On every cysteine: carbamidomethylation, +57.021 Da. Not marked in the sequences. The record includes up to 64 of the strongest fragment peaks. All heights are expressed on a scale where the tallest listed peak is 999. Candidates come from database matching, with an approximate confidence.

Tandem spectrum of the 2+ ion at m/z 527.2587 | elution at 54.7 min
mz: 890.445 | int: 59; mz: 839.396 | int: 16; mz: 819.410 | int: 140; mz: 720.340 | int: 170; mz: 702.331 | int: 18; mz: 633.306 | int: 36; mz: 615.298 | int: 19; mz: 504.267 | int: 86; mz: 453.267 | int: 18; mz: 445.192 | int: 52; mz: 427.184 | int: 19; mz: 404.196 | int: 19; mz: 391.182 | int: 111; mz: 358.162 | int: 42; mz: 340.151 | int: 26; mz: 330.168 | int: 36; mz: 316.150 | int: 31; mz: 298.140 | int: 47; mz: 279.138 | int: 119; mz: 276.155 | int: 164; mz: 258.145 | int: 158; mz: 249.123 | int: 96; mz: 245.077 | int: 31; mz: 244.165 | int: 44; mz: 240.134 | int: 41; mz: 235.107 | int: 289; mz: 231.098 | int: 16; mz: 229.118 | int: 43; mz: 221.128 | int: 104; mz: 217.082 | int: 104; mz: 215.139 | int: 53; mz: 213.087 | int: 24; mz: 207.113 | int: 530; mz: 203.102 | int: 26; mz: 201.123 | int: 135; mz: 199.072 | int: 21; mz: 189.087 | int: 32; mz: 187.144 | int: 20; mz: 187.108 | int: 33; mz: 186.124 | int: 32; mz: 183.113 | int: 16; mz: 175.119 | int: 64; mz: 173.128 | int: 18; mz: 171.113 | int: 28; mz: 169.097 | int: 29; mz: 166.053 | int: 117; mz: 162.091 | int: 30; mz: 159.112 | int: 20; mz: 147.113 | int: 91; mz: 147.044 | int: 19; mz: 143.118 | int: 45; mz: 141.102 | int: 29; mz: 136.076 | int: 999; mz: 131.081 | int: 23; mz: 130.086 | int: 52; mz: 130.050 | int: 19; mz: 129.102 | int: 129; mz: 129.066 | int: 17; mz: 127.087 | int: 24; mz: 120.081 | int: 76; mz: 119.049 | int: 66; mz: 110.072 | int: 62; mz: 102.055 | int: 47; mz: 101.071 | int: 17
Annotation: immonium E at 102.055 | y1-H2O at 129.102 | y1-NH3 at 130.086 | immonium Y at 136.076 | int AV-CO at 143.118 | y1 at 147.113 | int VS-CO at 159.112 | int VS-H2O at 169.097 | int AV at 171.113 | int VS at 187.108 | int SE-CO at 189.087 | int SE-H2O at 199.072 | int LD-CO at 201.123 | a2 at 207.113 | int SE at 217.082 | int LD at 229.118 | b2 at 235.107 | int DE at 245.077 | y2-H2O at 258.145 | y2 at 276.155 | int VSE-H2O at 298.140 | int VSE at 316.150 | int SEL at 330.168 | int ELD-H2O at 340.151 | int ELD at 358.162 | y3 at 391.182 | int SELD at 445.192 | y4 at 504.267 | y5-H2O at 615.298 | y5 at 633.306 | y6-H2O at 702.331 | y6 at 720.340 | y7 at 819.410 | y8 at 890.445
Candidates:
#1 YAVSELDEK, confident, 99%
PTMs: none | Matched intensity: 76% | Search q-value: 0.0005 | Protein: Delta(24)-sterol reductase (DIM, Q39085) | Species: Arabidopsis thaliana | Observed mass: 1052.503 Da | Order not shown by the fragments: none

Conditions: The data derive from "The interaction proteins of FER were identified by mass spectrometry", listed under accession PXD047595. Sample organism: Arabidopsis thaliana. Recorded for this sample: genotype: FER-GFP transgenic; treatment: FER-GFP pull-down. The protein sample was treated with trypsin for digestion. Instrument = Q Exactive Plus; fragmentation = HCD.